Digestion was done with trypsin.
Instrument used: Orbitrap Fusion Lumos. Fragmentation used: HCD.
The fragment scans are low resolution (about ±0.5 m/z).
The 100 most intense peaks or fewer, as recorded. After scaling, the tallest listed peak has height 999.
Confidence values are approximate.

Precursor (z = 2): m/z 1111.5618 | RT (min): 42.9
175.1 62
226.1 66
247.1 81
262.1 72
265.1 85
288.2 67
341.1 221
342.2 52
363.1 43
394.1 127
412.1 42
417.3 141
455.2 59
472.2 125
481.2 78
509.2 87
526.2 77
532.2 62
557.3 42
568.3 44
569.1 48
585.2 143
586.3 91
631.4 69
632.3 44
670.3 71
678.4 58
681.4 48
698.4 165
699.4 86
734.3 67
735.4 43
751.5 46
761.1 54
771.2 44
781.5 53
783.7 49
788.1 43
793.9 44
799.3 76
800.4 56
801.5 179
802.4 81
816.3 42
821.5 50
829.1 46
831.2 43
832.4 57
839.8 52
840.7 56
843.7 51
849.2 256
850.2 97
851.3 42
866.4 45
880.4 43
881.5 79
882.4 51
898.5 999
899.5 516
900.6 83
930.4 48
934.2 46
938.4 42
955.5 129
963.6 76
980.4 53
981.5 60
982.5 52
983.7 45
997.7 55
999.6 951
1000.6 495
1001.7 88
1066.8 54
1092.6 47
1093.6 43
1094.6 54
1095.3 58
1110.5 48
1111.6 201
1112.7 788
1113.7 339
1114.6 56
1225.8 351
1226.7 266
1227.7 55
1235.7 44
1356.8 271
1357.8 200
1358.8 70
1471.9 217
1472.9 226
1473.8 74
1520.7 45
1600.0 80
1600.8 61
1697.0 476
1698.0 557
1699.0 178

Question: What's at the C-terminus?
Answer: The residue is arginine (R).

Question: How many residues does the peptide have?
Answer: Length: 19 residues.

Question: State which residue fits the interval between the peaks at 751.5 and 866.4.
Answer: The spacing of 114.9 matches aspartate (D), whose residue mass is 115.0.

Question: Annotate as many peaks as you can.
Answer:
  175.1 y1
  288.2 y2
  417.3 y3
  532.2 y4
  631.4 y5
  801.5 y7
  898.5 y8
  999.6 y9
  1225.8 y11
  1356.8 y12
  1471.9 y13
  1600.0 y14
  1697.0 y15
  849.2 y15++
  265.1 b2
  412.1 b3
  526.2 b4
  751.5 b6
  866.4 b7
  881.5 y8-NH3
  981.5 y9-H2O
  247.1 b2-H2O
  394.1 b3-H2O
  509.2 b4-NH3
  734.3 b6-NH3
  980.4 b8-NH3
  1092.6 b9-H2O
  802.4 y7 isotope
  882.4 y8-NH3 isotope
  899.5 y8 isotope
  1000.6 y9 isotope
  1226.7 y11 isotope
  1357.8 y12 isotope
  1472.9 y13 isotope
  1600.8 y14 isotope
  1698.0 y15 isotope

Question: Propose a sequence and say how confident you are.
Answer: YTFNPQDMLITPGIVDEIR (0.99)

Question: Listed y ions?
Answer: y1, y2, y3, y4, y5, y7, y8, y9, y11, y12, y13, y14 and y15.

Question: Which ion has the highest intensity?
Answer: At m/z 898.5 the ion is y8, which denotes the last 8 residues (PGIVDEIR), charge 1+.